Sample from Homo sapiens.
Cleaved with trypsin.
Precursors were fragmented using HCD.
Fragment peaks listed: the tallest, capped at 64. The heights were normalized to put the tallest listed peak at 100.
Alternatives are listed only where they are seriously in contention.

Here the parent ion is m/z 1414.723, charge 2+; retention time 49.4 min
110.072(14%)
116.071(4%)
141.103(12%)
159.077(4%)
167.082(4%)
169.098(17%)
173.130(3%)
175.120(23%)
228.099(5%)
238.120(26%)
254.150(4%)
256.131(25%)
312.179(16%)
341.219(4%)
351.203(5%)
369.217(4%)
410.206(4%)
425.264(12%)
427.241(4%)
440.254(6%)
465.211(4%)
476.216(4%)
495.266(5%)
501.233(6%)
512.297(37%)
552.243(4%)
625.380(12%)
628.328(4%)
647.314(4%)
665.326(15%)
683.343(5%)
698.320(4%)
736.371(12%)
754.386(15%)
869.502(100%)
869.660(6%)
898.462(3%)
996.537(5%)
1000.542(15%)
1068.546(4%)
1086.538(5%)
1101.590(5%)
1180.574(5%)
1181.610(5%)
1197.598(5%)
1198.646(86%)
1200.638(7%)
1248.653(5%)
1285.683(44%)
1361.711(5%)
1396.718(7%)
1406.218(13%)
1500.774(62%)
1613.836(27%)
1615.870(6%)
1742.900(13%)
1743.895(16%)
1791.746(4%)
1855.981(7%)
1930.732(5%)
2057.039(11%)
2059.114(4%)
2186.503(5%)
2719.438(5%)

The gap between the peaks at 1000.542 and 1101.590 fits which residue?
The distance between the peaks is 101.048, which fits the residue mass of threonine (T), 101.048.

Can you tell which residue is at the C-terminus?
R, arginine.

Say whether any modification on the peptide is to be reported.
Nope.

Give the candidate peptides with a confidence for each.
#1 STGSPASLASNLEISQSPTMPFLSLHR | almost certain, 99%

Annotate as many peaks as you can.
175.120: y1
312.179: y2
425.264: y3
512.297: y4
625.380: y5
869.502: y7
1000.542: y8
1101.590: y9
1198.646: y10
1285.683: y11
1500.774: y13
1742.900: y15
1855.981: y16
2057.039: y18
1248.653: y23++
501.233: b6
1086.538: b12
495.266: y4-NH3
1181.610: y10-NH3
1396.718: y12-NH3
228.099: b3-H2O
683.343: b8-H2O
1068.546: b12-H2O
1406.218: p-NH3++
141.103: int(PA-CO)
159.077: int(TG)
169.098: int(PA)
238.120: int(SPA-H2O)
256.131: int(SPA)
369.217: int(PASL)
440.254: int(PASLA)
110.072: imm(H)
1743.895: y15 M+1

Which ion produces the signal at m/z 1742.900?
Assignment for m/z 1742.900: y15, i.e. the last 15 residues (EISQSPTMPFLSLHR), charge 1+.

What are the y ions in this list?
y1, y2, y3, y4, y5, y7, y8, y9, y10, y11, y13, y15, y16, y18 and y23.